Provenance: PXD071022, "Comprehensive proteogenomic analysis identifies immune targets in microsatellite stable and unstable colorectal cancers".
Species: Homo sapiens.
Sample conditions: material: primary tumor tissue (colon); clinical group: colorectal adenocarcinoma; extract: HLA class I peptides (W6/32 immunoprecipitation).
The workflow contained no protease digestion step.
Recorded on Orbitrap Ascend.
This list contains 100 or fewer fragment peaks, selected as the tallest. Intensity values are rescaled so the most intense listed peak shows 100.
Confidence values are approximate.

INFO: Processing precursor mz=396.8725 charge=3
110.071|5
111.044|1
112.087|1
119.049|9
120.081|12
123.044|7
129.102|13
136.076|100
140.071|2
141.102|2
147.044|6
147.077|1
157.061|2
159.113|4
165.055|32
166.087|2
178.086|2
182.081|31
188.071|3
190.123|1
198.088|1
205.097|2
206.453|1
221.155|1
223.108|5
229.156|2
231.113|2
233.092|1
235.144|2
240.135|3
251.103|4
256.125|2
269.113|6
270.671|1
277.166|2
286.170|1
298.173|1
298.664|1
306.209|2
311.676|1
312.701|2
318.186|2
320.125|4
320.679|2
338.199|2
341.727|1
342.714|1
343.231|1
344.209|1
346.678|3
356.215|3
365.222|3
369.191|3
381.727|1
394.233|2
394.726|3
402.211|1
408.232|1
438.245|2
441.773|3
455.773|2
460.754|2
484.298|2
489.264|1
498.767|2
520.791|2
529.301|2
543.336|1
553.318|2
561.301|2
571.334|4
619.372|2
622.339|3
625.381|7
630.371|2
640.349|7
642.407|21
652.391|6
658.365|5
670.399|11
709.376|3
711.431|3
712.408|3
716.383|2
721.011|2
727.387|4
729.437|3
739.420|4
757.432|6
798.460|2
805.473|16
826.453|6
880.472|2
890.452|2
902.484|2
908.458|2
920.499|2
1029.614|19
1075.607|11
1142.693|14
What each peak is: 182.081: y1, 269.113: y2, 484.298: b4, 571.334: b5, 286.170: b5²⁺, 670.399: b6, 920.499: b8, 460.754: b8²⁺, 251.103: y2-H2O, 553.318: b5-H2O, 277.166: b5-H2O²⁺, 652.391: b6-H2O, 408.232: b7-H2O²⁺, 902.484: b8-H2O, 543.336: a5, 642.407: a6, 112.087: Imm-R-NH3, 136.076: Imm-Y
Best candidate: RKAQSVYSSY
Assignment confidence: highly likely
Modifications: none
Calculated mass: 1187.5935 Da
Backbone bonds with an ion: 5 of 9
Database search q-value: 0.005
Stretches of unproven order: R1-Q4, Y7-S8